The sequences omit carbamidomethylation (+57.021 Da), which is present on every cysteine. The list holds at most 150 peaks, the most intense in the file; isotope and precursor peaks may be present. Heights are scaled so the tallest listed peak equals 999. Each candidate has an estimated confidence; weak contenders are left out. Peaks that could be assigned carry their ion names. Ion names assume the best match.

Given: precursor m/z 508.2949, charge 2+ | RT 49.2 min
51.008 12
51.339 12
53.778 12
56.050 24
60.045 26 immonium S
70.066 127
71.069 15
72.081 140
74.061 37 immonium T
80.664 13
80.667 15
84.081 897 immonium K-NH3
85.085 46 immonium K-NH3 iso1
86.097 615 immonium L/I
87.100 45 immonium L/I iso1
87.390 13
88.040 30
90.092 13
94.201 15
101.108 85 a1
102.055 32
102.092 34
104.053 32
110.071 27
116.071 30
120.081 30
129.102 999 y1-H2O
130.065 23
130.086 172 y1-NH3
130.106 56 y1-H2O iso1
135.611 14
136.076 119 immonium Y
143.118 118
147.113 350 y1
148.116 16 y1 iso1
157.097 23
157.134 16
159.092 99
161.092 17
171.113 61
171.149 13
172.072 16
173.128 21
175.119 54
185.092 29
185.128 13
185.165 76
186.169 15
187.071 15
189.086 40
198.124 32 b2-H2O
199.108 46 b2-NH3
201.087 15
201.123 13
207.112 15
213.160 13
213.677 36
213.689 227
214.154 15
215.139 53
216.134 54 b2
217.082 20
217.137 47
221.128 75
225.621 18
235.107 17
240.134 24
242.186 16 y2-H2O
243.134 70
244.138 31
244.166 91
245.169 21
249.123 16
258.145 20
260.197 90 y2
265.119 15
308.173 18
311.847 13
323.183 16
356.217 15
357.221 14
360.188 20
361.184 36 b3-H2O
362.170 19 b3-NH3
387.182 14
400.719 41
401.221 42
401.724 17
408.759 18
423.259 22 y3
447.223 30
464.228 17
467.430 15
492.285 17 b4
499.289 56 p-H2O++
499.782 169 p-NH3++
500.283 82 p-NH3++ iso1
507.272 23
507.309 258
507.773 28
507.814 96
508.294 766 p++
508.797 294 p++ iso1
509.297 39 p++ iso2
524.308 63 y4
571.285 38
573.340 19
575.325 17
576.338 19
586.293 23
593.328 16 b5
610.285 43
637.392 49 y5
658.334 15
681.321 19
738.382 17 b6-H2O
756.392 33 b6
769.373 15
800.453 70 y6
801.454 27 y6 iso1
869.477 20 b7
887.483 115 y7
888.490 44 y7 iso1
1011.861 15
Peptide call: KSYLTYLK
Reliability: secure, 99%
Competing matches: -
Elemental formula: C49H78N10O13
Monoisotopic mass: 1014.5750 Da
Precursor error: +0.3 ppm
Explained intensity: 65%
Bond coverage: 7 of 7
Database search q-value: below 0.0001
Organism: Cryptococcus neoformans
Measured neutral mass: 1014.575 Da
Stretches of unproven order: none

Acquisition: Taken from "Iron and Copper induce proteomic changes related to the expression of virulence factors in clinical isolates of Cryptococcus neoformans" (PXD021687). Sample: Cryptococcus neoformans VNI. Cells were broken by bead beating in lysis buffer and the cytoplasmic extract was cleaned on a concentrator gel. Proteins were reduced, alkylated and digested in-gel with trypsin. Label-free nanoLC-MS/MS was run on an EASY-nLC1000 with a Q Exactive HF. Sample details: strain: clinical isolate 2807 (VNI); material: cytoplasmic protein extract of yeast cells; medium: minimal medium. The sample was digested using trypsin. The data come from Q Exactive HF.